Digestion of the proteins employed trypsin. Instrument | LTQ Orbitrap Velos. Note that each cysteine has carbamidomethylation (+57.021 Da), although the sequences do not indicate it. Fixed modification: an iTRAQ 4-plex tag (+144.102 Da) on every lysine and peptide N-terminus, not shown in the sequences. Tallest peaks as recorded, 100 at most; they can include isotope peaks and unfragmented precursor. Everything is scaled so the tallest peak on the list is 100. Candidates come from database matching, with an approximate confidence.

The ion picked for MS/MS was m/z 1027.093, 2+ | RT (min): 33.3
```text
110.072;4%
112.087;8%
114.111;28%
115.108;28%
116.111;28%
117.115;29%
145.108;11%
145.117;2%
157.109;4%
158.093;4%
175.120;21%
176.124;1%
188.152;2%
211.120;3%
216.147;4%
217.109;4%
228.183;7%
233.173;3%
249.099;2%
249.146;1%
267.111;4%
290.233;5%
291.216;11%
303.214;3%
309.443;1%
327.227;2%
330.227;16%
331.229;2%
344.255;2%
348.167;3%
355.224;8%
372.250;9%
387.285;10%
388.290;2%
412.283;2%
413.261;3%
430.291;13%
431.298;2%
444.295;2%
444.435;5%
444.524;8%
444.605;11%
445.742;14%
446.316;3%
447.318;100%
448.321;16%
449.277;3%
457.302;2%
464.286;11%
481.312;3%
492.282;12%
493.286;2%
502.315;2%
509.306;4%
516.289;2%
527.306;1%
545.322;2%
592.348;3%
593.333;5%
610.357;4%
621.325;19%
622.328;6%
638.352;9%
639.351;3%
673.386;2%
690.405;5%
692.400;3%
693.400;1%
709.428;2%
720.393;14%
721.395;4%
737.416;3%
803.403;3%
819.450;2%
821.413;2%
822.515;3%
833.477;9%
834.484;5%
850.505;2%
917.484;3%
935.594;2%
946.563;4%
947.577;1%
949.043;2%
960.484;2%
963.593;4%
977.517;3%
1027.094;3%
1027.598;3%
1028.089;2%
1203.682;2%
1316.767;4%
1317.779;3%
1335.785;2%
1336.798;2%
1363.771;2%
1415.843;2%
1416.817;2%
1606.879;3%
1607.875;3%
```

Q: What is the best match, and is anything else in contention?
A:
  ARHEVLLISAEQDKR | 99%

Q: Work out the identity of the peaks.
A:
447.318: y(2)
117.115: reporter
114.111: reporter
115.108: reporter
116.111: reporter
175.120: y(1)
621.325: b(4)-NH3
448.321: y(2) isotope
720.393: b(5)-NH3
430.291: y(2)-NH3
492.282: b(3)-NH3
145.108: cleaved tag
833.477: b(6)-NH3
372.250: b(2)
638.352: b(4)
355.224: b(2)-NH3
112.087: immonium R-NH3
622.328: b(4)-NH3 isotope
690.405: y(4)
593.333: y(9)-H2O^2
834.484: b(6)-NH3 isotope
946.563: b(7)-NH3
721.395: b(5)-NH3 isotope
610.357: a(4)
216.147: b(1)
110.072: immonium H
157.109: y(1)-H2O
509.306: b(3)
158.093: y(1)-NH3
1316.767: y(10)
267.111: int(HE)
963.593: b(7)
1027.598: precursor^2 isotope
977.517: y(7)
737.416: b(5)
1606.879: b(13)
481.312: a(3)
1027.094: precursor^2
639.351: b(4) isotope
1317.779: y(10) isotope
822.515: a(6)
1607.875: b(13) isotope
850.505: b(6)
493.286: b(3)-NH3 isotope
1415.843: y(11)
188.152: a(1)
344.255: a(2)
935.594: a(7)
545.322: y(3)-NH3
1203.682: y(9)
516.289: int(QDK)
1363.771: b(11)
431.298: y(2)-NH3 isotope
1335.785: a(11)
1028.089: precursor^2 2nd isotope
249.099: int(HE-H2O)
673.386: y(4)-NH3
1336.798: a(11) isotope
819.450: y(5)
960.484: y(7)-NH3
709.428: a(5)
176.124: y(1) isotope
947.577: b(7)-NH3 isotope

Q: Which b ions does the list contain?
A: b1, b2, b3, b4, b5, b6, b7, b11 and b13.

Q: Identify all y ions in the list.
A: y1, y2, y4, y5, y7, y9, y10 and y11.